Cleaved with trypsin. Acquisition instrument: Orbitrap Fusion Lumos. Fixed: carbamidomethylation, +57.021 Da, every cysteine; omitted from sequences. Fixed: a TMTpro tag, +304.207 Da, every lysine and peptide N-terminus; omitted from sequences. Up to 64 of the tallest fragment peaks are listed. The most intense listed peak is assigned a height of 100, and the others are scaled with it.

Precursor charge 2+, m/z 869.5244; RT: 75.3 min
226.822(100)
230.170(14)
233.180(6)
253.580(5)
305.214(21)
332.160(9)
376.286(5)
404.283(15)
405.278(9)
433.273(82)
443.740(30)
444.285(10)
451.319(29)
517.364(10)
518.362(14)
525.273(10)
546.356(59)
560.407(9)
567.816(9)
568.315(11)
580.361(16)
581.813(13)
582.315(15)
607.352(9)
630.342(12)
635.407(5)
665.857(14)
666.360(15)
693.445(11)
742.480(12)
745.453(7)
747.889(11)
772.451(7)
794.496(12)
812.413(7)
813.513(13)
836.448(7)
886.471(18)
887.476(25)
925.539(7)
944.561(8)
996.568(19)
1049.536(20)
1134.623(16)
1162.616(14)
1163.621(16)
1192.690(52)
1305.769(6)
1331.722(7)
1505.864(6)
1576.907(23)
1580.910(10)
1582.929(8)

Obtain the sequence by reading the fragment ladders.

The precursor appears at m/z 869.5244 with charge 2+; its neutral mass is 1737.034 Da.

y series read C-terminus first; origin at water plus a proton (19.018):
y1 451.319: +432.301 = K(+304.21)
y2 580.361: +129.042 = E
y3 693.445: +113.084 = L/I
y4 794.496: +101.051 = T
y5 925.539: +131.043 = M
y6 996.568: +71.029 = A
y8 1192.690: +196.122 = a gap that fits P + V (order open)
y9 1305.769: +113.079 = L/I
Remainder from the last y ion to MH+: 432.27 = Q with the terminal +304.21

b ions, from the N-terminus, starting at a proton (1.007):
b1 433.273: +432.266 = Q with the terminal +304.21
b2 546.356: +113.083 = L/I
b4 742.480: +196.124 = a gap that fits P + V (order open)
b5 813.513: +71.033 = A
b6 944.561: +131.048 = M

What the steps support is QL{196.124}AMTLEK; they leave the rest open. L is written for L/I.

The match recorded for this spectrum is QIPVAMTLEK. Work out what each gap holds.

- PV: calculated 196.121, observed 196.124
Peptide mass: 1737.036 Da (calculated).

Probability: 99%
Interpreted peaks: 305.214 (cleaved tag), 405.278 (a1), 433.273 (b1), 451.319 (y1), 518.362 (a2), 546.356 (b2), 580.361 (y2), 693.445 (y3), 742.480 (b4), 794.496 (y4), 813.513 (b5), 925.539 (y5), 944.561 (b6), 996.568 (y6), 1192.690 (y8), 1305.769 (y9)